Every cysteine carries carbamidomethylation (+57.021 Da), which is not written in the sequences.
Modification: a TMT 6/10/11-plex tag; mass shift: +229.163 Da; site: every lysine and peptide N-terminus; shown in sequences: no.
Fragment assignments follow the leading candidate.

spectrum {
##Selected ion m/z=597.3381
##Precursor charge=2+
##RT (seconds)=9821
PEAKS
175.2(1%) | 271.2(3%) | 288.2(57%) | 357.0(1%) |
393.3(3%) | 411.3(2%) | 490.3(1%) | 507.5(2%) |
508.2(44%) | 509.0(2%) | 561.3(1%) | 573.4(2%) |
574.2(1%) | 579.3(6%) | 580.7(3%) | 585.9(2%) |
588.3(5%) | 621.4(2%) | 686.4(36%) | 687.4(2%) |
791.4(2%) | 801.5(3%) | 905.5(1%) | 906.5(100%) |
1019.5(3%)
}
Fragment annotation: 175.2 -> y1 | 288.2 -> y2 | 686.4 -> y6 | 801.5 -> y7 | 393.3 -> b1 | 508.2 -> b2 | 621.4 -> b3 | 791.4 -> b5 | 906.5 -> b6 | 1019.5 -> b7 | 271.2 -> y2-17 | 490.3 -> b2-18 | 588.3 -> prec-18^2 | 687.4 -> y6+i
Sequence: YN[+0.9840]LGLDLR [secure]
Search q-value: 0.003; Measured neutral mass: 1192.662 Da

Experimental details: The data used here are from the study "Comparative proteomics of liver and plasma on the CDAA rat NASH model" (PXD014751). This one is from Rattus norvegicus. The sample: strain: Han Wistar (RjHan:WI); time: 12 weeks on diet; diet: CDAA and CSAA animals mixed in one TMT plex. Digest: trypsin. Run on Orbitrap Fusion Lumos, fragmented with CID. The fragment scans are low resolution (about ±0.5 m/z).